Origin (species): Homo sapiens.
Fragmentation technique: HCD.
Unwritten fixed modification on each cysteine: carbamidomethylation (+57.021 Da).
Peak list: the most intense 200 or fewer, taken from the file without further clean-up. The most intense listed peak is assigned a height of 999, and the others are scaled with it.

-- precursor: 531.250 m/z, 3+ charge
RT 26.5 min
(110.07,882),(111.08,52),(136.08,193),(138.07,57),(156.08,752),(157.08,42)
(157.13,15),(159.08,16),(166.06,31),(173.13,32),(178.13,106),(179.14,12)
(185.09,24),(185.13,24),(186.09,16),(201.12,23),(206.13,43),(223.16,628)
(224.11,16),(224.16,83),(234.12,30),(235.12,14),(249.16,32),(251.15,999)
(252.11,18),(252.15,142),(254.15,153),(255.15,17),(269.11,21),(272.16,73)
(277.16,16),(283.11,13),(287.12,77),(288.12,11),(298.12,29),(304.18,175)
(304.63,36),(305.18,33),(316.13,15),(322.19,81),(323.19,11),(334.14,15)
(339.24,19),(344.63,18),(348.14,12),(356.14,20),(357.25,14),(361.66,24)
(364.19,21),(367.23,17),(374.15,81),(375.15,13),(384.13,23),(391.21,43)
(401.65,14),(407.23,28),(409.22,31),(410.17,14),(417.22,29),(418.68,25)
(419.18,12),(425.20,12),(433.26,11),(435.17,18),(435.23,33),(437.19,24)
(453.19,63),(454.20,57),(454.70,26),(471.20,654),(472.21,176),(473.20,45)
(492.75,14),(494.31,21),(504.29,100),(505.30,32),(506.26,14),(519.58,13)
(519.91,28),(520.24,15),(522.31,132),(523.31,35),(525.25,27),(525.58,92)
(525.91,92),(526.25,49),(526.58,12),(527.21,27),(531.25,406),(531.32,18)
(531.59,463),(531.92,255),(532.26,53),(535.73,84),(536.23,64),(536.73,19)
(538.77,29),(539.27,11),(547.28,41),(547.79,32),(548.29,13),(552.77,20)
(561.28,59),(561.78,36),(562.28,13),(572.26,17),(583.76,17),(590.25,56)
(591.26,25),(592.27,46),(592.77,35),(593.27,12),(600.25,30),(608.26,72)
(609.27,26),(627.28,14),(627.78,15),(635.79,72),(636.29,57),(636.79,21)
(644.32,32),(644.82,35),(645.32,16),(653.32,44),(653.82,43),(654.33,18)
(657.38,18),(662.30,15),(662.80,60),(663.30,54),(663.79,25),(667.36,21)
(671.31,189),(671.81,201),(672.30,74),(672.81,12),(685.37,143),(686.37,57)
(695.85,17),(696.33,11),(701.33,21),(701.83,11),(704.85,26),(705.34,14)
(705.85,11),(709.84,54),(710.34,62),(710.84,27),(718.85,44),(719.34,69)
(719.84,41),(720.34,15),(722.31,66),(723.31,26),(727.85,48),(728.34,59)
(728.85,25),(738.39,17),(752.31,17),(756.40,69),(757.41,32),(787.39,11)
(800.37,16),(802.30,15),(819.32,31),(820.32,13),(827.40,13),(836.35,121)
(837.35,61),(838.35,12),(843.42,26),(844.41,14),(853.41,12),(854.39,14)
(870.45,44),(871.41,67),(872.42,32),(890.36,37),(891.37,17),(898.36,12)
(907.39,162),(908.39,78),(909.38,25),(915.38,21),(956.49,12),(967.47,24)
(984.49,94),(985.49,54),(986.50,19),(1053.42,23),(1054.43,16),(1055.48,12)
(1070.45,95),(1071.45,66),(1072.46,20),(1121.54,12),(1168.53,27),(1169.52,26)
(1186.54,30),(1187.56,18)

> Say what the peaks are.
| m/z | ion |
|---|---|
| 156.08 | y1 |
| 287.12 | y2 |
| 374.15 | y3 |
| 471.20 | y4 |
| 608.26 | y5 |
| 304.63 | y5^2 |
| 722.31 | y6 |
| 361.66 | y6^2 |
| 836.35 | y7 |
| 418.68 | y7^2 |
| 907.39 | y8 |
| 1070.45 | y9 |
| 535.73 | y9^2 |
| 592.27 | y10^2 |
| 635.79 | y11^2 |
| 671.31 | y12^2 |
| 727.85 | y13^2 |
| 251.15 | b2 |
| 322.19 | b3 |
| 409.22 | b4 |
| 522.31 | b5 |
| 685.37 | b6 |
| 756.40 | b7 |
| 870.45 | b8 |
| 984.49 | b9 |
| 492.75 | b9^2 |
| 1121.54 | b10 |
| 561.28 | b10^2 |
| 653.32 | b12^2 |
| 718.85 | b13^2 |
| 138.07 | y1-18 |
| 269.11 | y2-18 |
| 356.14 | y3-18 |
| 453.19 | y4-18 |
| 590.25 | y5-18 |
| 819.32 | y7-17 |
| 410.17 | y7-17^2 |
| 890.36 | y8-17 |
| 1053.42 | y9-17 |
| 527.21 | y9-17^2 |
| 583.76 | y10-17^2 |
| 627.28 | y11-17^2 |
| 662.30 | y12-18^2 |
| 662.80 | y12-17^2 |
| 304.18 | b3-18 |
| 391.21 | b4-18 |
| 504.29 | b5-18 |
| 667.36 | b6-18 |
| 738.39 | b7-18 |
| 967.47 | b9-17 |
| 552.77 | b10-17^2 |
| 644.32 | b12-18^2 |
| 709.84 | b13-18^2 |
| 223.16 | a2 |
| 494.31 | a5 |
| 525.25 | prec-18^3 |
| 525.58 | prec-17^3 |
| 531.25 | prec^3 |
| 157.13 | internal-LA-28 |
| 159.08 | internal-AS |
| 173.13 | internal-SL-28 |
| 185.09 | internal-PS |
| 185.13 | internal-LA |
| 186.09 | internal-AN |
| 201.12 | internal-SL |
| 235.12 | internal-HP |
| 249.16 | internal-LY-28 |
| 254.15 | internal-LAS-18 |
| 272.16 | internal-LAS |
| 277.16 | internal-LY |
| 298.12 | internal-PSM-18 |
| 316.13 | internal-PSM |
| 364.19 | internal-SLY |
| 437.19 | internal-ANNH |
| 110.07 | imm. H |
| 136.08 | imm. Y |
| 111.08 | imm. H iso1 |
| 157.08 | y1 iso1 |
| 224.16 | a2 iso1 |
| 252.15 | b2 iso1 |
| 255.15 | internal-LAS-18 iso1 |
| 288.12 | y2 iso1 |
| 305.18 | b3-18 iso1 |
| 323.19 | b3 iso1 |
| 375.15 | y3 iso1 |
| 419.18 | y7^2 iso1 |
| 472.21 | y4 iso1 |
| 505.30 | b5-18 iso1 |
| 523.31 | b5 iso1 |
| 525.91 | prec-17^3 iso1 |
| 526.25 | prec-17^3 iso2 |
| 526.58 | prec-17^3 iso3 |
| 531.59 | prec^3 iso1 |
| 531.92 | prec^3 iso2 |
| 532.26 | prec^3 iso3 |
| 536.23 | y9^2 iso1 |
| 536.73 | y9^2 iso2 |
| 561.78 | b10^2 iso1 |
| 562.28 | b10^2 iso2 |
| 591.26 | y5-18 iso1 |
| 592.77 | y10^2 iso1 |
| 609.27 | y5 iso1 |
| 627.78 | y11-17^2 iso1 |
| 636.29 | y11^2 iso1 |
| 636.79 | y11^2 iso2 |
| 644.82 | b12-18^2 iso1 |
| 645.32 | b12-18^2 iso2 |
| 653.82 | b12^2 iso1 |
| 654.33 | b12^2 iso2 |
| 663.30 | y12-17^2 iso1 |
| 663.79 | y12-17^2 iso2 |
| 671.81 | y12^2 iso1 |
| 672.30 | y12^2 iso2 |
| 672.81 | y12^2 iso3 |
| 686.37 | b6 iso1 |
| 710.34 | b13-18^2 iso1 |
| 710.84 | b13-18^2 iso2 |
| 719.34 | b13^2 iso1 |
| 719.84 | b13^2 iso2 |
| 720.34 | b13^2 iso3 |
| 723.31 | y6 iso1 |
| 757.41 | b7 iso1 |
| 820.32 | y7-17 iso1 |
| 837.35 | y7 iso1 |
| 838.35 | y7 iso2 |
| 891.37 | y8-17 iso1 |
| 908.39 | y8 iso1 |
| 909.38 | y8 iso2 |
| 985.49 | b9 iso1 |
| 986.50 | b9 iso2 |
| 1054.43 | y9-17 iso1 |
| 1071.45 | y9 iso1 |
| 1072.46 | y9 iso2 |

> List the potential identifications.
HLASLYANNHPSMH
Est. probability: 90%

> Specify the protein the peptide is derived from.
Carboxypeptidase D (CPD, O75976), residues 1121 to 1134.

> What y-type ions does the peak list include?
y1, y2, y3, y4, y5, y6, y7, y8, y9, y10, y11, y12 and y13.

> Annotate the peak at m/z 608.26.
Peak at m/z 608.26, assigned y5: the last 5 residues (HPSMH), charge 1+.